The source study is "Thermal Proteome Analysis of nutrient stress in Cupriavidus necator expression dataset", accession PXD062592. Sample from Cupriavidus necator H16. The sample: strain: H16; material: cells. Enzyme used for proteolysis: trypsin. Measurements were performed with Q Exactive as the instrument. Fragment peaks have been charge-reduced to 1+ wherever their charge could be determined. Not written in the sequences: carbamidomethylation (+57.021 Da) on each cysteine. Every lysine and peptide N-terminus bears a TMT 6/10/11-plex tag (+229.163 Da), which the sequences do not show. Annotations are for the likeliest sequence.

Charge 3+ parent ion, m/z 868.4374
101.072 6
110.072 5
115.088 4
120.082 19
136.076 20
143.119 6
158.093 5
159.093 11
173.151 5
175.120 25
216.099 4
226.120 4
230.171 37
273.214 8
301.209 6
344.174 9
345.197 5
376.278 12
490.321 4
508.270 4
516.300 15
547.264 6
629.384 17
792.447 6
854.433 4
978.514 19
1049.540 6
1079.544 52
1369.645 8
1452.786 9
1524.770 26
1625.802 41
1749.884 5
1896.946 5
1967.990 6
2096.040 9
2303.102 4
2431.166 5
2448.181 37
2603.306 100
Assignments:
101.072 → Q immonium
120.082 → F immonium
136.076 → Y immonium
158.093 → y1-NH3
159.093 → W immonium
175.120 → y1
216.099 → internal SQ
226.120 → internal PQ
230.171 → whole tag
273.214 → a1
301.209 → b1
344.174 → y2-NH3
508.270 → y3
516.300 → b3
629.384 → b4
792.447 → b5
854.433 → y6
978.514 → b7
1049.540 → b8
1079.544 → y8
1524.770 → b12
1625.802 → y13
1749.884 → b14
1896.946 → b15
1967.990 → b16
2096.040 → b17
2303.102 → y19
2603.306 → precursor
Leading candidate: ASQIYADAFGRDPQFAQFWR (confidence 0.99)
Modifications: only the fixed ones
Elemental formula: C118[13C]4H172N31[15N]O32
Error: -0.6 ppm
Backbone bonds with an ion: 12 of 19
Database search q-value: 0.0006
Precursor neutral mass: 2602.290 Da